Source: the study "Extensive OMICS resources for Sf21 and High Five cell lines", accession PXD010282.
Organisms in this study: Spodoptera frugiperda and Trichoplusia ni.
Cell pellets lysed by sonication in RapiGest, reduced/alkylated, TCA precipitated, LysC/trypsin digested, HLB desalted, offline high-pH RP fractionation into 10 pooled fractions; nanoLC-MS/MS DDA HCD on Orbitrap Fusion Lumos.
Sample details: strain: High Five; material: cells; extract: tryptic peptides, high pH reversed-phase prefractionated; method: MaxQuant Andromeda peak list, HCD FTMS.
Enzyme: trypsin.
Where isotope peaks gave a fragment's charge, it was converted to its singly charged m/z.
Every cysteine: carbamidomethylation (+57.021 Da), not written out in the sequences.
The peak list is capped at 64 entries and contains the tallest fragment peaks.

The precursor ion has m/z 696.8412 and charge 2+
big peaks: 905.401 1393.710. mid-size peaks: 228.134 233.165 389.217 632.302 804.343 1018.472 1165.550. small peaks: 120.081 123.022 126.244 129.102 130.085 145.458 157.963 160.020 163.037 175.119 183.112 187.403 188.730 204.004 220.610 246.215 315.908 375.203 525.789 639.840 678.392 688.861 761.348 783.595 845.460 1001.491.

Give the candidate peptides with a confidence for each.
GAVFLTGDNENQK
Estimated probability: 99%
Other possibilities: none

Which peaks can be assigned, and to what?
imm. F (120.081); y1-H2O (129.102); y1-NH3 (130.085); b3 (228.134); b4 (375.203); y3 (389.217); y5 (632.302); y7 (804.343); y8 (905.401); y9 (1018.472); y10 (1165.550)

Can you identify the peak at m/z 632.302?
That's y5 at m/z 632.302, in other words the last 5 residues (NENQK), charge 1+.

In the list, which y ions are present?
y3, y5, y7, y8, y9 and y10.